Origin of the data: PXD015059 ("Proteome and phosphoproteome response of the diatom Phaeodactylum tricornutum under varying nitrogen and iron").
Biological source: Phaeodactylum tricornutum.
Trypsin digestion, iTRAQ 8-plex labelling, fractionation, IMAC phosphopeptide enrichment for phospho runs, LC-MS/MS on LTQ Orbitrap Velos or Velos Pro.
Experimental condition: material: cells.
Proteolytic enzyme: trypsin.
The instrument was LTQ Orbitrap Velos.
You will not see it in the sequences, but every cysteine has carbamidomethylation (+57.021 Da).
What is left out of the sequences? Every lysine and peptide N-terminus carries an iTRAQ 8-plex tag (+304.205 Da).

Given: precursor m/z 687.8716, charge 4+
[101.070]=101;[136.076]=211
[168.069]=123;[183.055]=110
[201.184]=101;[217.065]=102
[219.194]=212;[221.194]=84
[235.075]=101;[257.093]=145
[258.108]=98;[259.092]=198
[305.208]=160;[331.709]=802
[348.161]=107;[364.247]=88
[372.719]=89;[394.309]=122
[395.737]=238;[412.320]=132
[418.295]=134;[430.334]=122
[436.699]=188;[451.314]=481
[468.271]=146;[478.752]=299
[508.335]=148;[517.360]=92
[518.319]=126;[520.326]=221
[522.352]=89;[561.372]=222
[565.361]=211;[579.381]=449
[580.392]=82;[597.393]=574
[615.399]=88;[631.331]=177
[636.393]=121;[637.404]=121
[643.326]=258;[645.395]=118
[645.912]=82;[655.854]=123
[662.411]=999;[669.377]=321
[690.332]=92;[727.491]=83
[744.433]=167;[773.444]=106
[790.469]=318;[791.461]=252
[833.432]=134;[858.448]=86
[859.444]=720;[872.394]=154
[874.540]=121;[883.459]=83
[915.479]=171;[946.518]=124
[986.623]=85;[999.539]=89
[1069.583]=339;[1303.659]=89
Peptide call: YYIDPISM[+15.9949]IVSNLQEPNK (0.99)
PTMs: oxidation on M8
Precursor error: -3.4 ppm
Explained intensity: 39%
Observed mass: 2747.457 Da
Residues whose order the peaks leave open: P5-I6, S7-M8, I9-Q14
Assigned peaks: 662.411: y3; 331.709: y3²⁺; 859.444: b4; 451.314: y1; 1069.583: b6; 791.461: y4; 565.361: y2; 136.076: Y immonium; 631.331: b2; 744.433: b3; 468.271: b1; 645.395: y3-NH3; 773.444: y4-H2O; 101.070: Q immonium; 1303.659: b8